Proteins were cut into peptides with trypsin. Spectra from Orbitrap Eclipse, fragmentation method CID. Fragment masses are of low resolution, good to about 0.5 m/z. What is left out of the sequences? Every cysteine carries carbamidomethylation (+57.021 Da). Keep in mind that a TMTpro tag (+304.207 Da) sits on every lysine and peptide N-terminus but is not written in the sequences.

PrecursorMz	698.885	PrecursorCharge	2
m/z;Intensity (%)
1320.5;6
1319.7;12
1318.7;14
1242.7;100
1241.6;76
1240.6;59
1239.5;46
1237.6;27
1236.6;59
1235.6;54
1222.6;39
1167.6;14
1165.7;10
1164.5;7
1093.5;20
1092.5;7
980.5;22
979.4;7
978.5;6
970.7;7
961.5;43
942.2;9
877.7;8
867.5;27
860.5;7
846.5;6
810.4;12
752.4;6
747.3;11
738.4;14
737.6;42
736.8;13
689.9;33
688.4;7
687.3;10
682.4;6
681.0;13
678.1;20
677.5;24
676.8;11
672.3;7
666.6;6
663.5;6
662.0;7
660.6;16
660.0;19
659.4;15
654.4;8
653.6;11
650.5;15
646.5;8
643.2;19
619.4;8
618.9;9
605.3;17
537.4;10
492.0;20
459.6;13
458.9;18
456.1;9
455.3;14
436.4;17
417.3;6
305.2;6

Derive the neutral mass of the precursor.
A neutral mass of 1395.755 Da follows from (m/z − 1.00728) × 2.

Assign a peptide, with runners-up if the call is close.
1. MTICGILER (prob. 99%)

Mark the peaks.
417.3 y3
747.3 y6
860.5 y7
961.5 y8
436.4 b1
537.4 b2
650.5 b3
810.4 b4
867.5 b5
980.5 b6
1093.5 b7
1222.6 b8
689.9 prec-H2O^2

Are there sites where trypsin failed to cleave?
Count: 0.

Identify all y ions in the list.
y3, y6, y7 and y8.